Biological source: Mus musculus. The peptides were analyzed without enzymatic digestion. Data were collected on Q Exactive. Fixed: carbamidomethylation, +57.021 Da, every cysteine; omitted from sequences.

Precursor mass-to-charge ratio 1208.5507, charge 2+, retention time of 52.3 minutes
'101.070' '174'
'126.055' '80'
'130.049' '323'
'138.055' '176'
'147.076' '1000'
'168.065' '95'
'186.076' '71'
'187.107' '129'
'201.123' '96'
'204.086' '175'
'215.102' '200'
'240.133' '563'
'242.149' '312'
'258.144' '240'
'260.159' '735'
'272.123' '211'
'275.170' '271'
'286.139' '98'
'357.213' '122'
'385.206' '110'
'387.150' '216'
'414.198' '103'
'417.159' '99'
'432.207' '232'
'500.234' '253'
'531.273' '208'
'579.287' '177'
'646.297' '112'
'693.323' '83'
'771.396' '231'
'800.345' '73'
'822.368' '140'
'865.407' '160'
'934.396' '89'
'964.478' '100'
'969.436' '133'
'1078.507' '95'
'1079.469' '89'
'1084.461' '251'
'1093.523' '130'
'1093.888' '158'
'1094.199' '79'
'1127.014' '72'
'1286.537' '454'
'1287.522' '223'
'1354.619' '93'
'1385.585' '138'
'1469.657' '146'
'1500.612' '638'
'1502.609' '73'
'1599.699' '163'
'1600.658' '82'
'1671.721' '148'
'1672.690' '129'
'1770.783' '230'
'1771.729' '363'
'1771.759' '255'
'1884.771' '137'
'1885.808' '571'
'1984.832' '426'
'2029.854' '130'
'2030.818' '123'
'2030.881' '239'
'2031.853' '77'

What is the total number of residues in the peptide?
Residues: 23.

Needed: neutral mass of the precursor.
2415.087 Da, where the mass equals 2 times (m/z − 1.00728).

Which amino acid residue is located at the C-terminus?
Q (glutamine).

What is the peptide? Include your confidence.
- GSLQPGTSHVNEFDSDVDVGDLQ | confident, 99%

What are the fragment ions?
imm Q (101.07) | y1-NH3 (130.05) | y1 (147.08) | int. DV-CO (187.11) | int. SL (201.12) | int. DV (215.10) | b3-H2O (240.13) | y2-H2O (242.15) | b3 (258.14) | y2 (260.16) | int. DVG (272.12) | int. GDL (286.14) | int. VGDL (385.21) | int. DVGD (387.15) | y4-H2O (414.20) | int. DSDV (417.16) | y4 (432.21) | y5 (531.27) | int. PGTSHV (579.29) | y6 (646.30) | b9 (865.41) | b18-H2O(2+) (934.40) | b10 (964.48) | b13 (1354.62) | b14 (1469.66) | b16 (1671.72) | b17 (1770.78) | b18 (1885.81) | y19 (2030.88)

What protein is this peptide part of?
Pancreatic triacylglycerol lipase (Pnlip, Q6P8U6), residues 391 to 413.

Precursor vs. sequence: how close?
The calculated m/z comes out at 1208.5486, for an error of +1.7 ppm.